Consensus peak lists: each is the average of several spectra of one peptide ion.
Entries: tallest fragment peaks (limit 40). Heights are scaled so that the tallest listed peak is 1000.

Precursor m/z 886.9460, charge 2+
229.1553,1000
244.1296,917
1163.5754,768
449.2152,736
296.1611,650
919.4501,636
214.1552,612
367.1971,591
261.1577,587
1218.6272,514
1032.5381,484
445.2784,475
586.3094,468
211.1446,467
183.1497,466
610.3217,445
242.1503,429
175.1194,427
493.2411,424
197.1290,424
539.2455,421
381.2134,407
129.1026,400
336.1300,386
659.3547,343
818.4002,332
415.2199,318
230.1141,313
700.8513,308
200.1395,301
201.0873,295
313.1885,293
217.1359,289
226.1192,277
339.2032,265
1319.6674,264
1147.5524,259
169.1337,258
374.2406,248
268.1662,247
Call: E[-18.0106]LAASGVMLTSDENVVR
Probability: 99%
Also possible: none
Formula: C74H125N21O27S
Calculated mass: 1771.8774 Da
Explained intensity: 44%
Protein: Modulator of FtsH protease HflK (hflK, P0ABC7)
Position in protein: 142-158
Organism: Escherichia coli
Stretches of unproven order: E1-A3, G6-V7, S11-V16
Fragment annotation:
  175.1194 y1
  818.4002 y7
  919.4501 y8
  1032.5381 y9
  1163.5754 y10
  1319.6674 y12
  296.1611 b3
  367.1971 b4
  610.3217 b7
  493.2411 b6-H2O
  197.1290 a2
  268.1662 a3
  339.2032 a4
  226.1192 int. SGV-H2O
  230.1141 int. AAS
  244.1296 int. SGV
  313.1885 int. NVV

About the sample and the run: Origin (species): Escherichia coli. How were the ions fragmented? By HCD.